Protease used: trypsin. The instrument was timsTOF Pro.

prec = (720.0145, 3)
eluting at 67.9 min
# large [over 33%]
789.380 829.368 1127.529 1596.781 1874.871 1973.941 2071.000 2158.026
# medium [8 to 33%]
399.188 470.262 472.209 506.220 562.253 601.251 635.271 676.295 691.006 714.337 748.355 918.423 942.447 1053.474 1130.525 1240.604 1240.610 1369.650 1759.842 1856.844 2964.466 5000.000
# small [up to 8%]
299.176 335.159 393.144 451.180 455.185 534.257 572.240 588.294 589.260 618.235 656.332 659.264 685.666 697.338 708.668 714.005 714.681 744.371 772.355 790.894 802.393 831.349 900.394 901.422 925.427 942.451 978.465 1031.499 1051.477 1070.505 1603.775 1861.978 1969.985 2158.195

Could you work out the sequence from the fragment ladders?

The precursor ion (m/z 720.0145, charge 3+) has a neutral mass of 2157.022 Da.

For the y series, read from the C-terminus and start from water plus a proton (19.018):
y ion 472.209: +453.191 = an unresolved gap
y ion 601.251: +129.042 = E
y ion 714.337: +113.086 = L/I
y ion 829.368: +115.031 = D
y ion 942.447: +113.079 = L/I
y ion 1070.505: +128.058 = Q
y ion 1127.529: +57.024 = G
y ion 1240.610: +113.081 = L/I
y ion 1369.650: +129.040 = E
y ion 1596.781: +227.131 = a gap consistent with A + R, or L/I + N, or Q + V
y ion 1759.842: +163.061 = Y
y ion 1874.871: +115.029 = D
y ion 1973.941: +99.070 = V
y ion 2071.000: +97.059 = P
How far from the last y ion to MH+? 87.03 = S

With a proton (1.007) as the starting point, the b ladder from the N-terminus reads:
b ion 399.188: +398.181 = an unresolved gap
b ion 562.253: +163.065 = Y
b ion 676.295: +114.042 = N
b ion 789.380: +113.085 = L/I
b ion 918.423: +129.043 = E
b ion 1031.499: +113.076 = L/I

Partial sequence: SPVDYNLELGQLDLE[453.191 Da]. Mass does not tell L from I, so L stands for either.

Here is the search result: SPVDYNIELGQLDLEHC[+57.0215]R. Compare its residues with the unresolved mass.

453.191: HC[+57.0215]R, 453.191 by calculation
Peptide mass: 2157.016 Da (calculated).

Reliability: very strong
Marked peaks: int DYN at 393.144; b4 at 399.188; y3-NH3 at 455.185; int NIEL at 470.262; y3 at 472.209; a5 at 534.257; b5 at 562.253; int PVDYN at 589.260; y4 at 601.251; b6-NH3 at 659.264; b6 at 676.295; y17^3 at 691.006; p-H2O^3 at 714.005; y5 at 714.337; b7-NH3 at 772.355; b7 at 789.380; y6 at 829.368; b8 at 918.423; y7-NH3 at 925.427; y7 at 942.447; y16-H2O^2 at 978.465; b9 at 1031.499; y8-NH3 at 1053.474; y8 at 1070.505; y9 at 1127.529; y10 at 1240.610; y11 at 1369.650; y13 at 1596.781; y14 at 1759.842; y15-H2O at 1856.844; y15 at 1874.871; y16 at 1973.941; y17 at 2071.000; p at 2158.026